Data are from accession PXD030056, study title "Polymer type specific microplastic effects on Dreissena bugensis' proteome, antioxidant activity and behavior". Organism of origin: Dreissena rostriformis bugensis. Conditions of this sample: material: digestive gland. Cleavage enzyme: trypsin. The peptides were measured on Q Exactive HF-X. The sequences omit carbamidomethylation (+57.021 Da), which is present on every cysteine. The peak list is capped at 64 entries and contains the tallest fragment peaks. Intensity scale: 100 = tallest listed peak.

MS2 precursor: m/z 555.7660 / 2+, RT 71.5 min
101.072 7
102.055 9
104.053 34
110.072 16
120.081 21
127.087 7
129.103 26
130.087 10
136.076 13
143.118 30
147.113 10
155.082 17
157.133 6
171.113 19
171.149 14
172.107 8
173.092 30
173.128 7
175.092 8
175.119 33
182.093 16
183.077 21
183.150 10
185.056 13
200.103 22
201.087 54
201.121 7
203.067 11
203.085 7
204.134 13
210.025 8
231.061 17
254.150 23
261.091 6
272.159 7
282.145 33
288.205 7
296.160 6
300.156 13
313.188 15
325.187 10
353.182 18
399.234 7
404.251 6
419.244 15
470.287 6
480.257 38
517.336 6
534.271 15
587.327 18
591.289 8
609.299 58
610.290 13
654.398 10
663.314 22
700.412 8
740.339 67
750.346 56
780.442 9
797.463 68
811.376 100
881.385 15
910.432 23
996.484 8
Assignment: EAVAMESFAR (99%)
Mass error: -0.1 ppm; Backbone bonds with an ion: 6 of 9; Protein: CCT-beta (DPMN_052626, A0A9D4CLM0); Location: 357-366; Observed mass: 1109.517 Da; Stretches of unproven order: E1-A2, S7-A9
Peak assignments: a1 (102.055) | imm M (104.053) | imm F (120.081) | int. AV-28 (143.118) | int. AV (171.113) | a2 (173.092) | y1 (175.119) | b2-18 (183.077) | b2 (201.087) | int. AM (203.085) | int. ME (261.091) | a3 (272.159) | b3-18 (282.145) | b3 (300.156) | b4-18 (353.182) | y4 (480.257) | y5-18 (591.289) | y5 (609.299) | y6 (740.339) | y7 (811.376)